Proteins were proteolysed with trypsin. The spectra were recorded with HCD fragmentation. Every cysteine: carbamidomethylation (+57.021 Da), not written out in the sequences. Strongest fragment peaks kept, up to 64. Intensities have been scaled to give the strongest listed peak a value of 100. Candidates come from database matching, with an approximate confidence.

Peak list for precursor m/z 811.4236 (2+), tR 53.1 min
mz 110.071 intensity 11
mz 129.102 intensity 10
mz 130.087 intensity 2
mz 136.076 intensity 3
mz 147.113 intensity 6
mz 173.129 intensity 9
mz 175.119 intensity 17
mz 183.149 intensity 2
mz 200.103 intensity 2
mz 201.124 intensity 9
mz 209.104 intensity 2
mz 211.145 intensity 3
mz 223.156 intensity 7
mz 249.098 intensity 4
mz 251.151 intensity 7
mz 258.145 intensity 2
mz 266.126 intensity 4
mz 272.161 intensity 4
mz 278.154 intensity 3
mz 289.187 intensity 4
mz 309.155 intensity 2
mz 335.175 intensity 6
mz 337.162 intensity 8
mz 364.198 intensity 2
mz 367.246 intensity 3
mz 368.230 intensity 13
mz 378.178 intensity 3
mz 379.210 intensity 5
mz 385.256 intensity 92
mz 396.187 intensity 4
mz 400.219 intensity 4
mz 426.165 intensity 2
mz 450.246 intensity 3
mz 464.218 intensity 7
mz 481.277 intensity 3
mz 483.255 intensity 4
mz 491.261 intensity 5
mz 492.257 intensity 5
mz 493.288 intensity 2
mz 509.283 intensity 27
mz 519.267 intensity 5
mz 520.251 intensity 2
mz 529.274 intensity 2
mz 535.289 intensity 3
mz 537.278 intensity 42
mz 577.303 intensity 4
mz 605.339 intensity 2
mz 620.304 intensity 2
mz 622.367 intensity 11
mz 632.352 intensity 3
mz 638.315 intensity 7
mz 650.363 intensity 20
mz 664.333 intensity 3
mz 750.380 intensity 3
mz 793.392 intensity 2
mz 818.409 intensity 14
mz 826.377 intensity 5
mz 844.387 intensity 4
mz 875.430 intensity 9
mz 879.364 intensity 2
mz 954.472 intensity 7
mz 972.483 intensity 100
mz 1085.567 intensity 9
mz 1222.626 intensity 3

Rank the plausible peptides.
SLAQHIPGPGSIEGMK
How sure: 0.99

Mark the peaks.
147.113 y_1, 278.154 y_2, 335.175 y_3, 464.218 y_4, 577.303 y_5, 664.333 y_6, 818.409 y_8, 875.430 y_9, 972.483 y_10, 1085.567 y_11, 1222.626 y_12, 201.124 b_2, 272.161 b_3, 400.219 b_4, 537.278 b_5, 650.363 b_6, 129.102 y_1-H2O, 130.087 y_1-NH3, 954.472 y_10-H2O, 519.267 b_5-H2O, 520.251 b_5-NH3, 632.352 b_6-H2O, 173.129 a_2, 509.283 a_5, 622.367 a_6, 183.149 IP-CO internal, 200.103 AQ internal, 211.145 IP internal, 223.156 HI-CO internal, 251.151 HI internal, 258.145 GSI internal, 266.126 QH internal, 309.155 PGPG internal, 337.162 AQH internal, 379.210 QHI internal, 396.187 PGPGS internal, 450.246 LAQH internal, 110.071 imm(H)

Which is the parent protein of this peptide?
Syntaxin-binding protein 5-like (STXBP5L, Q9Y2K9), residues 1111 to 1126.

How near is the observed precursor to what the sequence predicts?
Theoretical m/z = 811.4220, thus error = +2.0 ppm.